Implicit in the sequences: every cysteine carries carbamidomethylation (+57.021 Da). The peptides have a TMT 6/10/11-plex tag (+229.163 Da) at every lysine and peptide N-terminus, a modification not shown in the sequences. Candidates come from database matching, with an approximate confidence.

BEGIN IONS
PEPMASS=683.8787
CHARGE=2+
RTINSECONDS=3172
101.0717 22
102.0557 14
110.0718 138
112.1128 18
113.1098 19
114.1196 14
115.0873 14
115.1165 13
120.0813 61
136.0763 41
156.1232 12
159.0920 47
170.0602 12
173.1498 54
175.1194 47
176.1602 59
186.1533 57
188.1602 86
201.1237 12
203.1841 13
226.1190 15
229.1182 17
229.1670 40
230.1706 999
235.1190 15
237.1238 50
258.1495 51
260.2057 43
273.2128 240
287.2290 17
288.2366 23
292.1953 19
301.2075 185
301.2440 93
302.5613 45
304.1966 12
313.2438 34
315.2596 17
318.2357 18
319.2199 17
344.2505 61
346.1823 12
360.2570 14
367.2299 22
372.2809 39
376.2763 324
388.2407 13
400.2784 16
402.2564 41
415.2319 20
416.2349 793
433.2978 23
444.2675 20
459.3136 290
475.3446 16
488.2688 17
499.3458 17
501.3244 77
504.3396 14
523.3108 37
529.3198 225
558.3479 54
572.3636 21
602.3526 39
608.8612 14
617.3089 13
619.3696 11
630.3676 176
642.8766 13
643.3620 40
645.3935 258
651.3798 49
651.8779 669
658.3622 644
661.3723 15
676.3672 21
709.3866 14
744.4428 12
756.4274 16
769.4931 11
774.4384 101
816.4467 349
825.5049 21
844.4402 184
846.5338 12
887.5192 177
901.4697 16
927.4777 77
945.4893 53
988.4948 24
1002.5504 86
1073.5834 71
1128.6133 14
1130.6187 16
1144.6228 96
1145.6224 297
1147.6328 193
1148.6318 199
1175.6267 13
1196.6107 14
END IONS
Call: ADLEWM[Oxidation]K
Conf.: very high, 99%
Next best: none found
Elemental formula: C56[13C]8H101N11[15N]2O17S
Error: +4.4 ppm
Backbone bonds with an ion: 6 of 6
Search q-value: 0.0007
Protein match: Nebulin (Neb, A0A571BF58)
Residues: 3624-3630
Organism: Mus musculus
Observed mass: 1365.743 Da
Residues whose order the peaks leave open: none
Fragment assignments:
immonium E	102.0557
immonium W	159.0920
whole tag	230.1706
a1	273.2128
b1	301.2075
y1	376.2763
a2	388.2407
b2	416.2349
y2-CH4SO	459.3136
a3	501.3244
y2	523.3108
b3	529.3198
a4	630.3676
y3-CH4SO	645.3935
prec-CH4SO++	651.8779
b4	658.3622
y3	709.3866
y4-CH4SO	774.4384
a5	816.4467
b5	844.4402
y5-CH4SO	887.5192
b6-CH4SO	927.4777
y6-CH4SO	1002.5504

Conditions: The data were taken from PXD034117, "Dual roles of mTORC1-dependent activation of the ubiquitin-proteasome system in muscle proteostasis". This sample is of Mus musculus origin. The sample was digested using trypsin. Recorded on Q Exactive HF.